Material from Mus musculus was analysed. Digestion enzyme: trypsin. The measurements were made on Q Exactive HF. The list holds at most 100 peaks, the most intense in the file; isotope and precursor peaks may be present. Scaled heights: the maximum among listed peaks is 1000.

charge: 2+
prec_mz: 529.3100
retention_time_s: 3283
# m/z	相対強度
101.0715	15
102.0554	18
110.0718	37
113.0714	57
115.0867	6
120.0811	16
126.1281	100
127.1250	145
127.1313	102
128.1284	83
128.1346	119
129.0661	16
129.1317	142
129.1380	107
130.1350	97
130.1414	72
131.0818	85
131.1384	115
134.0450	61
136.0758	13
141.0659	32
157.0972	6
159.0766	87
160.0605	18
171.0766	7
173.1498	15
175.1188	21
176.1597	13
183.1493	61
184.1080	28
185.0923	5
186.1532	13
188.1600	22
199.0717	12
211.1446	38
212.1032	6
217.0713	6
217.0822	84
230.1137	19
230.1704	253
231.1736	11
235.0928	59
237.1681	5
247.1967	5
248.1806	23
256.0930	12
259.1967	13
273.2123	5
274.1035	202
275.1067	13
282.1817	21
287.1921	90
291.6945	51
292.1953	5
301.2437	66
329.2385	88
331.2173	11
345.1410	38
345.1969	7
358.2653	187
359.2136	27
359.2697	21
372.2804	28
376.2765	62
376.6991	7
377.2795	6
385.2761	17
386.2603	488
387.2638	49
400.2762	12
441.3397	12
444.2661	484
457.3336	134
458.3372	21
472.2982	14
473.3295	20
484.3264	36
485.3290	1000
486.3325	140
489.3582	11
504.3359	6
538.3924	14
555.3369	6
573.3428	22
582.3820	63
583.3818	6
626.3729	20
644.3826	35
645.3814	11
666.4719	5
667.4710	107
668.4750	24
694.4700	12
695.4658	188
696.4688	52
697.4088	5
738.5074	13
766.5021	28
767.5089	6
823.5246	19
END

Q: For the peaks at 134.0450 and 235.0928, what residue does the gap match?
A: Observed 101.0478, residue mass 101.0477, matched to threonine (T).

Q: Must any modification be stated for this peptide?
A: Yes, it carries a TMT 6/10/11-plex tag on the N-terminus.

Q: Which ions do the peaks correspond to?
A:
101.0715,int AG-28
126.1281,tag reporter
127.1250,tag reporter
127.1313,tag reporter
128.1284,tag reporter
128.1346,tag reporter
129.0661,int AG
129.1317,tag reporter
129.1380,tag reporter
130.1350,tag reporter
130.1414,tag reporter
131.0818,int GT-28
131.1384,tag reporter
134.0450,y1
141.0659,int GT-18
159.0766,int GT
183.1493,int PL-28
211.1446,int PL
212.1032,int AGT-18
217.0822,y2-18
230.1137,int AGT
230.1704,whole tag
231.1736,whole tag M+1
235.0928,y2
259.1967,a1
274.1035,y3-18
275.1067,y3-18 M+1
282.1817,int PLA
287.1921,b1
345.1410,y4-18
358.2653,a2
359.2697,a2 M+1
386.2603,b2
387.2638,b2 M+1
457.3336,a3
458.3372,a3 M+1
485.3290,b3
486.3325,b3 M+1
582.3820,b4
583.3818,b4 M+1
667.4710,a5
668.4750,a5 M+1
695.4658,b5
696.4688,b5 M+1
738.5074,a6
766.5021,b6
767.5089,b6 M+1
823.5246,b7

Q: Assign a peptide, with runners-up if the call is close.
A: [+229.1629]-GVVPLAGTD
Confidence: 0.99
Next best: nothing close

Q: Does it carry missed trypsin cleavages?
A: The peptide contains none.

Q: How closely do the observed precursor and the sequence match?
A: Expected m/z 529.3082; deviation +3.4 ppm.

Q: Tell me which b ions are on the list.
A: b1, b2, b3, b4, b5, b6 and b7.